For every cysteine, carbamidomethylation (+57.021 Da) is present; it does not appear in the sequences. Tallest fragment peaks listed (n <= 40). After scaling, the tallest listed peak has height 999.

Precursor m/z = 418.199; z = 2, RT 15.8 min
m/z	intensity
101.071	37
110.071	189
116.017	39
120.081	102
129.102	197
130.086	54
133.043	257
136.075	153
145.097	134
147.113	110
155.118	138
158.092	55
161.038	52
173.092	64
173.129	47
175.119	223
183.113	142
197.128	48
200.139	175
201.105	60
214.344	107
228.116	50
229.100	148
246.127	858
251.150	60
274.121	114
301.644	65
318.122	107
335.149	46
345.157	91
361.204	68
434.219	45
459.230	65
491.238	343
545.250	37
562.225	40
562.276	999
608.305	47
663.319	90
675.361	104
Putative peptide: CLAGVCR - very strong
Molecular formula: C32H58N12O10S2; Matched intensity: 42%; Cleavages seen: 6 of 6; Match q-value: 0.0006; Precursor neutral mass: 834.383 Da; Order taken from the database: none
Fragment assignments: 175.119: y1; 335.149: y2; 434.219: y3; 491.238: y4; 562.276: y5; 675.361: y6; 274.121: b2; 345.157: b3; 158.092: y1-NH3; 318.122: y2-NH3; 545.250: y5-NH3; 133.043: a1

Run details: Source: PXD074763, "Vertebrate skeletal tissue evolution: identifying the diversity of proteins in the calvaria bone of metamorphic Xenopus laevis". The sample material stems from Xenopus laevis. Proteins were proteolysed with trypsin. MS instrument: Q Exactive HF-X | fragmentation: HCD.